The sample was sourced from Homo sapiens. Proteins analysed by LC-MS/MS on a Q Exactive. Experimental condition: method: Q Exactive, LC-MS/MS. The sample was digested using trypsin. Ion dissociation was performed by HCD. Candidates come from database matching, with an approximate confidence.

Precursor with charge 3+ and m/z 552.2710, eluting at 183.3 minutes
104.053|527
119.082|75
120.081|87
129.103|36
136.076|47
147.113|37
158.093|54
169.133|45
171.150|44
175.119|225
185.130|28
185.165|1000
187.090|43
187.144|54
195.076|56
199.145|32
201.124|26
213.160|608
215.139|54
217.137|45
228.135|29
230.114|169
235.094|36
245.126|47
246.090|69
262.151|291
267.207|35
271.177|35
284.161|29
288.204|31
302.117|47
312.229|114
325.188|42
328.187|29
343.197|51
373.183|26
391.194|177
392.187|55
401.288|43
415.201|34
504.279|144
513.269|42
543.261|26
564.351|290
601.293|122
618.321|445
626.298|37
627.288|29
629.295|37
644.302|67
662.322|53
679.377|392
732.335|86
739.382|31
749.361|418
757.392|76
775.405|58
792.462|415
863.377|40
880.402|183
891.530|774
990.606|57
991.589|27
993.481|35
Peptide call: TQLTSMLMMNLESR
Certainty: 99%
Molecular formula: C67H119N19O23S3
Mass error: +1.4 ppm
Share of listed intensity explained: 43%
Protein match: Mitochondrial-processing peptidase subunit alpha (PMPCA, Q10713)
Protein's organism: Homo sapiens
Neutral mass: 1653.791 Da
Ion assignments:
| m/z | ion |
|---|---|
| 104.053 | imm. M |
| 618.321 | y5 |
| 749.361 | y6 |
| 262.151 | y2 |
| 175.119 | y1 |
| 880.402 | y7 |
| 391.194 | y3 |
| 230.114 | b2 |
| 504.279 | y4 |
| 601.293 | y5-17 |
| 732.335 | y6-17 |
| 757.392 | b7-18 |
| 246.090 | int MN |
| 644.302 | b6-18 |
| 775.405 | b7 |
| 158.093 | y1-17 |
| 187.144 | int LT-28 |
| 215.139 | int LT |
| 662.322 | b6 |
| 343.197 | b3 |
| 245.126 | y2-17 |
| 325.188 | b3-18 |
| 513.269 | b5-18 |
| 863.377 | y7-17 |
| 993.481 | y8 |
| 228.135 | int NL |
| 373.183 | y3-18 |